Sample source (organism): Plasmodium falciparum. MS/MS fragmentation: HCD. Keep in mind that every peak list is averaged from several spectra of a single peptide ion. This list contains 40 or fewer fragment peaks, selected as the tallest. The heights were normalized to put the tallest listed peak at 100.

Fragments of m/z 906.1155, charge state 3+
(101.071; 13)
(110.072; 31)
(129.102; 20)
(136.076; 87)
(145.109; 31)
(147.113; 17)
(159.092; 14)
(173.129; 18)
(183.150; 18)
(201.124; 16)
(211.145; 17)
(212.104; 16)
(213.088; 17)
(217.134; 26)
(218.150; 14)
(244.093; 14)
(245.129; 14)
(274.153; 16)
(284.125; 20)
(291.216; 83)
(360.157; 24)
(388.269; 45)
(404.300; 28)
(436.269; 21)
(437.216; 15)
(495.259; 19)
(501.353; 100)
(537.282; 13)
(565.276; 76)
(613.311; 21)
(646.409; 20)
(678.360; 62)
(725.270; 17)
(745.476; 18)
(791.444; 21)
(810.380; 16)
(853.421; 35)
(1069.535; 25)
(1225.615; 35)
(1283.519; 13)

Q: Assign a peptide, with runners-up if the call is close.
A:
* [iTRAQ4plex]-EYQIIDYFFQPNEC[Carbamidomethyl]SHPLK[iTRAQ4plex]: 99%

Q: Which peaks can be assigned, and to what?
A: 101.071 is imm. Q, 110.072 is imm. H, 136.076 is imm. Y, 145.109 is tag ion, 183.150 is internal PL-CO, 211.145 is internal PL, 212.104 is internal PN, 244.093 is internal NE, 274.153 is b1, 291.216 is y1, 404.300 is y2, 437.216 is b2, 501.353 is y3, 537.282 is a3, 565.276 is b3, 613.311 is y9²⁺, 678.360 is b4, 725.270 is internal PNEC[Carbamidomethyl]SH, 791.444 is b5, 1069.535 is b7, 1225.615 is y9

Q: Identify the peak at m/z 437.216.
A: The signal at m/z 437.216 is annotated b2: the first 2 residues (EY), charge 1+.

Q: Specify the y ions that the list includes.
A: y1, y2, y3 and y9.